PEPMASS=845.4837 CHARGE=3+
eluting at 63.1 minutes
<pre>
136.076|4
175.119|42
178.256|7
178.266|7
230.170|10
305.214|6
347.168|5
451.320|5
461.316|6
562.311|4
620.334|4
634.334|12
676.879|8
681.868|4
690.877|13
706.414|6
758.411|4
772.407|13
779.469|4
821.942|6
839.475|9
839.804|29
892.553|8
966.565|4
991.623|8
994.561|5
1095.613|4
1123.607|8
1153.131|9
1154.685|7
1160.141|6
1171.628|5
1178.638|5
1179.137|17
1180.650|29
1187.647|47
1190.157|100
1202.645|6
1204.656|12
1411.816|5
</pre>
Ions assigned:
Y immonium 136.08
y1 175.12
tag ion 305.21
y3 347.17
b1 461.32
b7++ 562.31
b9++ 634.33
b10-H2O++ 681.87
b10++ 690.88
y10++ 706.41
b11++ 772.41
y4 779.47
b12++ 821.94
precursor-H2O+++ 839.48
precursor-NH3+++ 839.80
y5 892.55
a6 966.57
y6 991.62
b6 994.56
a7 1095.61
b7 1123.61
y7 1154.69
y10 1411.82
Interpretation: [TMTpro]-RLGFSEEGSLYVLK[TMTpro]GDR
P(correct): 0.99
Formula: C101[13C]14H186N26[15N]4O33
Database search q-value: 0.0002
Species: Mus musculus
Neutral mass: 2533.429 Da
Residues the ladder does not order: L2-E6, G8-S9, G15-D16

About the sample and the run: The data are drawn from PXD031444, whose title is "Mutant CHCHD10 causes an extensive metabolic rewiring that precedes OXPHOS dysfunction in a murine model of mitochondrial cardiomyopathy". The material is from Mus musculus. Sample conditions: material: heart. Proteolysis was carried out with trypsin. MS2 spectra: HCD, acquired on Orbitrap Fusion Lumos.